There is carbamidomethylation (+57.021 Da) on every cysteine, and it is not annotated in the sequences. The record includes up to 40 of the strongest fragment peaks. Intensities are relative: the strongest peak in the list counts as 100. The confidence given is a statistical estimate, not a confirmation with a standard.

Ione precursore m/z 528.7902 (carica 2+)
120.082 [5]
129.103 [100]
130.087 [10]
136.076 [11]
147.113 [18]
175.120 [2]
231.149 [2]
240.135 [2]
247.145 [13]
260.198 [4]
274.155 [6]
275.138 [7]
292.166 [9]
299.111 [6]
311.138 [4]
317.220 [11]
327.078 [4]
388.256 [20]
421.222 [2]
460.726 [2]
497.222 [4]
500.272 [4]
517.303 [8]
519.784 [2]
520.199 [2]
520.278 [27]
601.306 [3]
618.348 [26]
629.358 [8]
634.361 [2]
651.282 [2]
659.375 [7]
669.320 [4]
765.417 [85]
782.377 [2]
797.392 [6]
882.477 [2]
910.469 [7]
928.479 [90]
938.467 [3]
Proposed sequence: KYFTEAGLK
Certainty: secure
Modifications: none; Molecular formula: C50H77N11O14; Calculated mass: 1055.5651 Da; Precursor mass error: +0.7 ppm; Cleavages seen: 8 of 8; Order not fixed by the main ion series: none
Labelled peaks:
129.103	y1-H2O
928.479	y8
765.417	y7
520.278	p-NH3++
618.348	y6
388.256	y4
147.113	y1
136.076	Imm-Y
317.220	y3
130.087	y1-NH3
292.166	b2
517.303	y5
275.138	b2-NH3
910.469	b8
797.392	b7
274.155	b2-H2O
120.082	Imm-F
260.198	y2
669.320	b5
500.272	y5-NH3
311.138	int. YF
421.222	b3-H2O
882.477	a8
519.784	p-H2O++

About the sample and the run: The sample material stems from Homo sapiens. The spectra were recorded with HCD fragmentation.